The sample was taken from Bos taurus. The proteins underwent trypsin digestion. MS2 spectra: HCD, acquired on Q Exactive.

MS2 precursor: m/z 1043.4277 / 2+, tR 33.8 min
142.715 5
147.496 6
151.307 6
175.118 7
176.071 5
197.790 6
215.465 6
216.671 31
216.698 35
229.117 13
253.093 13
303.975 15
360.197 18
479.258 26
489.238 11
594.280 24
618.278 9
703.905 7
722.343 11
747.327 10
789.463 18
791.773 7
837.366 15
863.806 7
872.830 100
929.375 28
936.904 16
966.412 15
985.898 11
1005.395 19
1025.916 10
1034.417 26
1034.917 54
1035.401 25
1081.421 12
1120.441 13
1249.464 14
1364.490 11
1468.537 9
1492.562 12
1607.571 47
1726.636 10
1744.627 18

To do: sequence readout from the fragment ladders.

Precursor m/z 1043.4277, charge 2+, neutral mass 2084.841 Da.

y series, reading in from the C-terminus, initial value water plus a proton (19.018):
y1 175.118: +156.100 = R
y3 360.197: +185.079 = possibly A + N, or G + Q (order not shown)
y4 489.238: +129.041 = E
y5 618.278: +129.040 = E
y6 747.327: +129.049 = E
y8 1005.395: +258.068 = maybe E + E
y9 1120.441: +115.046 = D
y10 1249.464: +129.023 = E
y11 1364.490: +115.026 = D
y12 1492.562: +128.072 = Q
y13 1607.571: +115.009 = D
y14 1744.627: +137.056 = H
Last y ion to whole peptide (MH+): 341.22 = a gap (residues unknown)

The b series goes from the N-terminus, and its starting value is a proton (1.007):
b2 229.117: +228.110 = possibly D + L/I, or E + V, or M + P (order not shown)
b4 479.258: +250.141 = possibly H + L/I (order not shown)
b5 594.280: +115.022 = D
b6 722.343: +128.063 = Q
b7 837.366: +115.023 = D
b8 966.412: +129.046 = E
b9 1081.421: +115.009 = D
b 1468.537: +387.116 = a gap (residues unknown)
b 1726.636: +258.099 = maybe E + E
Taking water and the last b ion from MH+ leaves 341.20 = a gap (residues unknown)

b 229.117 plus y 1744.627 differs from the neutral mass plus two protons by 113.11 = L/I

Combined: [228.110]LHDQDED[258.068]EEE[185.079]R. These steps give only the mass of each gap. L stands for leucine or isoleucine, which have the same mass.

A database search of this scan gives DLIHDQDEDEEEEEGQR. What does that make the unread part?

DL weighs 228.111, for the gap of 228.110.
EE weighs 258.085, for the gap of 258.068.
GQ weighs 185.080, for the gap of 185.079.
The peptide's calculated mass is 2084.841 Da.

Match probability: 0.99
Ion assignments: 175.118 -> y1 | 229.117 -> b2 | 253.093 -> HD internal | 360.197 -> y3 | 479.258 -> b4 | 489.238 -> y4 | 594.280 -> b5 | 618.278 -> y5 | 722.343 -> b6 | 747.327 -> y6 | 837.366 -> b7 | 863.806 -> y14-H2O++ | 872.830 -> y14++ | 929.375 -> y15++ | 966.412 -> b8 | 985.898 -> y16++ | 1005.395 -> y8 | 1034.417 -> p-H2O++ | 1034.917 -> p-NH3++ | 1081.421 -> b9 | 1120.441 -> y9 | 1249.464 -> y10 | 1364.490 -> y11 | 1468.537 -> b12 | 1492.562 -> y12 | 1607.571 -> y13 | 1726.636 -> b14 | 1744.627 -> y14